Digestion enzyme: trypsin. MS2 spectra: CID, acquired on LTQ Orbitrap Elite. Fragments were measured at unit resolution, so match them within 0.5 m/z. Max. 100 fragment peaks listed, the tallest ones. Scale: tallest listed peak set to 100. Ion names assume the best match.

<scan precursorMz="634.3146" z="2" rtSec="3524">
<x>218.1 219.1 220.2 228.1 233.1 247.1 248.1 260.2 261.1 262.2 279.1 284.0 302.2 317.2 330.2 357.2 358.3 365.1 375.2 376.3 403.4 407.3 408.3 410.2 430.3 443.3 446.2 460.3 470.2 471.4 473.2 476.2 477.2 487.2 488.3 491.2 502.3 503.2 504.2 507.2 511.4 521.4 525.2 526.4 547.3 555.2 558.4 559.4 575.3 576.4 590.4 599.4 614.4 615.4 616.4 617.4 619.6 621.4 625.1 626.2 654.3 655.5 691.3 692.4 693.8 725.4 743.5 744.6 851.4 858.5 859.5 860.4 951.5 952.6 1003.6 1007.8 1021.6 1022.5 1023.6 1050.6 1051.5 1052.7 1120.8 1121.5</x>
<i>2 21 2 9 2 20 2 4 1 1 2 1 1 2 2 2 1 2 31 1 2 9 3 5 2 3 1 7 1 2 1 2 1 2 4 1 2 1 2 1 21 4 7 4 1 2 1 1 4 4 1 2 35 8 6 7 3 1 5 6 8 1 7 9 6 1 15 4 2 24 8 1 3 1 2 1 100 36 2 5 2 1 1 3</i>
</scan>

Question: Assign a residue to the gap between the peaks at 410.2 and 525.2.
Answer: A gap of 115.0 fits aspartate (D), residue mass 115.0.

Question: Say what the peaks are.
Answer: 1021.6 -> y9, 1022.5 -> y9 iso1, 614.4 -> y6, 858.5 -> y8, 511.4 -> y9^2+, 219.1 -> a2, 247.1 -> b2, 743.5 -> y7, 654.3 -> b5, 615.4 -> y6 iso1, 859.5 -> y8 iso1, 525.2 -> b4, 1050.6 -> b9, 410.2 -> b3, 744.6 -> y7 iso1, 1121.5 -> b10, 951.5 -> b8, 1051.5 -> b9 iso1, 952.6 -> b8 iso1, 655.5 -> b5 iso1

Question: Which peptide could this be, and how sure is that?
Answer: {"FVYDEPAEVAK": "confident"}

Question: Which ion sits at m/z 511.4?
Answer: Assignment for m/z 511.4: y9^2+, i.e. the last 9 residues (YDEPAEVAK), charge 2+.